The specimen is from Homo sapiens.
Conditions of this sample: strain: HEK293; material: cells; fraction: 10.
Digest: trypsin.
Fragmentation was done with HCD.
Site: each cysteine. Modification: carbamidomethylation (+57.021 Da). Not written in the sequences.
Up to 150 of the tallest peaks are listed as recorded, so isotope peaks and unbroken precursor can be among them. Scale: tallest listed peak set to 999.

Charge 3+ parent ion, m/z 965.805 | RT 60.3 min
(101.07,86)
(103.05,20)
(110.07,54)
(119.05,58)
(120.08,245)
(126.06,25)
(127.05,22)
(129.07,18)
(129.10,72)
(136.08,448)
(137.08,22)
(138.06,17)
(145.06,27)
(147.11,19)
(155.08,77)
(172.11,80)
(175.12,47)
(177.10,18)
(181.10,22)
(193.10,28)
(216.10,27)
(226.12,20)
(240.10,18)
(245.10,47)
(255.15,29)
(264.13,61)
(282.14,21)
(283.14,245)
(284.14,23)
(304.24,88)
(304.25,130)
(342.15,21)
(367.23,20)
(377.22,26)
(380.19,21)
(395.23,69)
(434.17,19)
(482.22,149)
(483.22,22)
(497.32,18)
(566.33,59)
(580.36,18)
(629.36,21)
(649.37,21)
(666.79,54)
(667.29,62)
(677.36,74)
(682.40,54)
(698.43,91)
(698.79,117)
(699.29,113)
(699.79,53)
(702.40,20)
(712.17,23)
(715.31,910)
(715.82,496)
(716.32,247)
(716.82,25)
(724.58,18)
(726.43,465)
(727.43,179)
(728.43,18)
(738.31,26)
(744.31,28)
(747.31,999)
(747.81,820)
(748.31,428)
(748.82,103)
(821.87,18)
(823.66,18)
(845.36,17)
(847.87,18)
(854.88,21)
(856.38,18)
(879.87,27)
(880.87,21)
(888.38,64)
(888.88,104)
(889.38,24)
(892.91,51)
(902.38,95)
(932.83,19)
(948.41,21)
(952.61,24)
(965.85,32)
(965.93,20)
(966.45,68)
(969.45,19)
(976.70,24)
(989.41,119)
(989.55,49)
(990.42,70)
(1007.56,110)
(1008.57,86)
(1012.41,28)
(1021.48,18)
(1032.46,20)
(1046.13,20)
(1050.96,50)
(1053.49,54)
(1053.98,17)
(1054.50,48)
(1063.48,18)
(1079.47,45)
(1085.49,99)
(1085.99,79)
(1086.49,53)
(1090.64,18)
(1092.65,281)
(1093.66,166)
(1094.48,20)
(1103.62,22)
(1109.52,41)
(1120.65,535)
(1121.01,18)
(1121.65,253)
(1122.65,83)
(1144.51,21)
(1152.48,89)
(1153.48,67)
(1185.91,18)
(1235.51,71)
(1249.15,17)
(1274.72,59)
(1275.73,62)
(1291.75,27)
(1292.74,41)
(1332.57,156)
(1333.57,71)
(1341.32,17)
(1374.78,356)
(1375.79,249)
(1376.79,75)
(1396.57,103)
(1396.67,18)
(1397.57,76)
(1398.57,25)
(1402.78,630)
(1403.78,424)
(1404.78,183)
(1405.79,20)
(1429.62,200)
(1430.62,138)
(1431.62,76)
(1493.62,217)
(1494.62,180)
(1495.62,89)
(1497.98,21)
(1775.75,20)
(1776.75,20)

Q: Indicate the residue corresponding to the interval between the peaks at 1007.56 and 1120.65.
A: Observed difference: 113.09. Matching residue: leucine or isoleucine (L/I). Residue mass: 113.08.

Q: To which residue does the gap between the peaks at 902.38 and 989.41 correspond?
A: Peak-to-peak difference 87.03; matches serine (S), residue mass 87.03.

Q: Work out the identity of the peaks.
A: 175.12 = y1; 482.22 = y3; 744.31 = y5; 845.36 = y6; 902.38 = y7; 989.41 = y8; 1152.48 = y9; 1396.57 = y11; 698.79 = y11++; 1493.62 = y12; 747.31 = y12++; 1775.75 = y15; 888.38 = y15++; 1085.49 = y19++; 497.32 = b4; 726.43 = b6; 1007.56 = b9; 1120.65 = b10; 1274.72 = b12; 1402.78 = b13; 1235.51 = y10-CH4SO; 1332.57 = y11-CH4SO; 666.79 = y11-CH4SO++; 1429.62 = y12-CH4SO; 715.31 = y12-CH4SO++; 738.31 = y12-H2O++; 856.38 = y15-CH4SO++; 879.87 = y15-NH3++; 1053.49 = y19-CH4SO++; 120.08 = b2-NH3++; 580.36 = b5-H2O; 989.55 = b9-H2O; 1103.62 = b10-NH3; 698.43 = a6; 1092.65 = a10; 1374.78 = a13; 127.05 = int. SG-H2O; 145.06 = int. SG; 155.08 = int. PG; 226.12 = int. QP; 245.10 = int. PM[Oxidation]; 264.13 = int. PPS-H2O; 282.14 = int. PPS; 283.14 = int. PGQ; 342.15 = int. PPM[Oxidation]; 380.19 = int. PGQP; 395.23 = int. PPSL; 101.07 = imm(Q); 136.08 = imm(Y); 137.08 = imm(Y) isotope; 284.14 = int. PGQ isotope; 483.22 = y3 isotope; 667.29 = y11-CH4SO++ isotope; 699.29 = y11++ isotope; 699.79 = y11++ 2nd isotope; 715.82 = y12-CH4SO++ isotope; 716.32 = y12-CH4SO++ 2nd isotope; 716.82 = y12-CH4SO++ 3rd isotope; 727.43 = b6 isotope; 728.43 = b6 2nd isotope; 747.81 = y12++ isotope; 748.31 = y12++ 2nd isotope; 748.82 = y12++ 3rd isotope; 888.88 = y15++ isotope; 889.38 = y15++ 2nd isotope; 990.42 = y8 isotope; 1008.57 = b9 isotope; 1085.99 = y19++ isotope; 1086.49 = y19++ 2nd isotope; 1093.66 = a10 isotope; 1121.65 = b10 isotope; 1122.65 = b10 2nd isotope; 1153.48 = y9 isotope; 1275.73 = b12 isotope; 1333.57 = y11-CH4SO isotope; 1375.79 = a13 isotope; 1376.79 = a13 2nd isotope; 1397.57 = y11 isotope; 1398.57 = y11 2nd isotope; 1403.78 = b13 isotope; 1404.78 = b13 2nd isotope; 1405.79 = b13 3rd isotope; 1430.62 = y12-CH4SO isotope; 1431.62 = y12-CH4SO 2nd isotope; 1494.62 = y12 isotope; 1495.62 = y12 2nd isotope; 1776.75 = y15 isotope

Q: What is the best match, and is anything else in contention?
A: VRLQTQPPSLPGQPPM[Oxidation]YSGTFDCFR
Confidence: 99%
Other candidates: none